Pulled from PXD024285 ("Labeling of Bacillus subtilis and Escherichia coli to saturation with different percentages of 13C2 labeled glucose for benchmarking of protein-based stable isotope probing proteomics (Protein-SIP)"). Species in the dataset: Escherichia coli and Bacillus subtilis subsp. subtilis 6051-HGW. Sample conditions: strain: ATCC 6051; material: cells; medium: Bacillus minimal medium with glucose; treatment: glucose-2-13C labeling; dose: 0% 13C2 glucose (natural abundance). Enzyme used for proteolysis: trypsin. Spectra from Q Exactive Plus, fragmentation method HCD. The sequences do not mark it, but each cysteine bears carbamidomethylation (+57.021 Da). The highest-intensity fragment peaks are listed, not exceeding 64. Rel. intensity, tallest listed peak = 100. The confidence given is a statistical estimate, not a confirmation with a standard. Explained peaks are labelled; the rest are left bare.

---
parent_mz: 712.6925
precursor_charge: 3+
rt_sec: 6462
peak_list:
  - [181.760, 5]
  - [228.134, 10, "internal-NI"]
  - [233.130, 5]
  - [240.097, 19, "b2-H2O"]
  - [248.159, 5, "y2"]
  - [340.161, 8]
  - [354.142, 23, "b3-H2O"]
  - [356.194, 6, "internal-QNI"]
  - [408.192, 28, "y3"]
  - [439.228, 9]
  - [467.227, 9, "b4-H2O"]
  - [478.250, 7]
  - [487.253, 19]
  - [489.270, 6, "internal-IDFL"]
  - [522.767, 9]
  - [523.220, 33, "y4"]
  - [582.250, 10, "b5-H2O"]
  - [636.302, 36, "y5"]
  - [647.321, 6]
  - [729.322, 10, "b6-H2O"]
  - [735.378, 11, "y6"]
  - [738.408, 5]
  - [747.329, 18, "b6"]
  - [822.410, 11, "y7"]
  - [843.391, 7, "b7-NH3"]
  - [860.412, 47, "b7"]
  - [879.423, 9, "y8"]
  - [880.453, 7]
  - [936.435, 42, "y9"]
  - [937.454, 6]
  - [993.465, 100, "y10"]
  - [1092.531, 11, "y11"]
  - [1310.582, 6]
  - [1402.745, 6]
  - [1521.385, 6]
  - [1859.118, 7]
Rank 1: EQNIDFLLAVGGGSVIDCTK - 99%
Formula: C92H150N24O32S
Monoisotopic mass: 2135.0569 Da
Intensity explained: 81%
Cleavages seen: 12 of 19
Organism: Bacillus subtilis
Observed mass: 2135.056 Da
Residues the ladder does not order: E1-F6, L8-A9, T19-K20